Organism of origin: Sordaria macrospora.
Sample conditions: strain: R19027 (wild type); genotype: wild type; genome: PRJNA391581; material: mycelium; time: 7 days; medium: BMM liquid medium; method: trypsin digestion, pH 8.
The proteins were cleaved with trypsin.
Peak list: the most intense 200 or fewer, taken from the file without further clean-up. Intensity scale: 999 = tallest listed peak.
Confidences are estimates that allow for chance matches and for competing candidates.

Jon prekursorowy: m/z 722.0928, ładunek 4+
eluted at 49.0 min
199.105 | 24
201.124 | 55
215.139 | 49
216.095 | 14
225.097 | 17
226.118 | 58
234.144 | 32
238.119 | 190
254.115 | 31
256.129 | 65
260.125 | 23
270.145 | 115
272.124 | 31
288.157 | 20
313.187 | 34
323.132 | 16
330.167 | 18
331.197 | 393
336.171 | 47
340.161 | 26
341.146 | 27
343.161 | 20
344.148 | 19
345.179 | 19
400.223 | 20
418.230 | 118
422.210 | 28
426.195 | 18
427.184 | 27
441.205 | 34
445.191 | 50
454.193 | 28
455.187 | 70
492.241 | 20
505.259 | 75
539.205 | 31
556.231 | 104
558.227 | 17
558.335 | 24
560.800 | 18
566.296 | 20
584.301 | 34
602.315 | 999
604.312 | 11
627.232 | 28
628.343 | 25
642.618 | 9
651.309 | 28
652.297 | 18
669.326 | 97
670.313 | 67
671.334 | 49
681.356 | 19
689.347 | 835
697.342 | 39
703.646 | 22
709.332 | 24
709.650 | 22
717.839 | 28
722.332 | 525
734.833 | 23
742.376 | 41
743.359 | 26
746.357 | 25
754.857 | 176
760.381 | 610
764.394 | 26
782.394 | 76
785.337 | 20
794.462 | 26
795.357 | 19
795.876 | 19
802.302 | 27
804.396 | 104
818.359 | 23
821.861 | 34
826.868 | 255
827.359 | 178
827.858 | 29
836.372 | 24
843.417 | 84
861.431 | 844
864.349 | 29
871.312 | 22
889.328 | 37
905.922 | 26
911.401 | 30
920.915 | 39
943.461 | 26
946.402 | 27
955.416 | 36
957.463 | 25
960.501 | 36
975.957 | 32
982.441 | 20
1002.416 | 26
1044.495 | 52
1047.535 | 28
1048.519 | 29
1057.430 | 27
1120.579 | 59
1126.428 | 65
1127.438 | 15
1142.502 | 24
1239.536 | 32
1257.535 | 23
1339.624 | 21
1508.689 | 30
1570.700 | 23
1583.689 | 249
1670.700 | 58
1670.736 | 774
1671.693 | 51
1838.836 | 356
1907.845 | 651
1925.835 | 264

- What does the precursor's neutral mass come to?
  Applying (m/z − 1.00728) × 4 yields 2884.342 Da.

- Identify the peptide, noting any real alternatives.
  TPQNDLIFDSHAEDSPASVTASPSSPSK
Confidence: very high
Competing matches: -

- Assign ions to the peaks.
  199.11 b2; 201.12 int(VT); 225.10 int(SH); 226.12 int(PQ); 234.14 y2; 238.12 int(SPA-H2O); 254.12 int(SPS-H2O); 256.13 int(SPA); 260.13 int(TAS); 270.15 int(SVT-H2O); 272.12 int(SPS); 288.16 int(SVT); 313.19 y3-H2O; 331.20 y3; 336.17 y7-H2O++; 340.16 int(PQN); 343.16 int(NDL); 345.18 y7++; 400.22 y4-H2O; 418.23 y4; 422.21 y9-H2O++; 441.21 b4; 455.19 int(PQND); 505.26 y5; 539.21 b5-NH3; 556.23 b5; 584.30 y6-H2O; 602.32 y6; 651.31 b6-H2O; 652.30 b6-NH3; 669.33 b6; 670.31 b12++; 671.33 y7-H2O; 681.36 int(PQNDLI); 689.35 y7; 709.33 y15++; 717.84 precursor-NH3++++; 734.83 b13++; 742.38 y8-H2O; 743.36 y8-NH3; 760.38 y8; 764.39 b7-H2O; 782.39 b7; 826.87 b15-H2O++; 827.36 b15-NH3++; 827.86 b15-NH3++ M+1; 843.42 y9-H2O; 861.43 y9; 911.40 b17-NH3++; 943.46 y10-NH3; 960.50 y10; 1044.50 b9; 1047.54 y11; 1142.50 b22++; 1339.62 b12; 1583.69 b14; 1670.74 b15; 1838.84 b17; 1907.85 b18-H2O; 1925.84 b18

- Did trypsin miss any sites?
  No site was missed.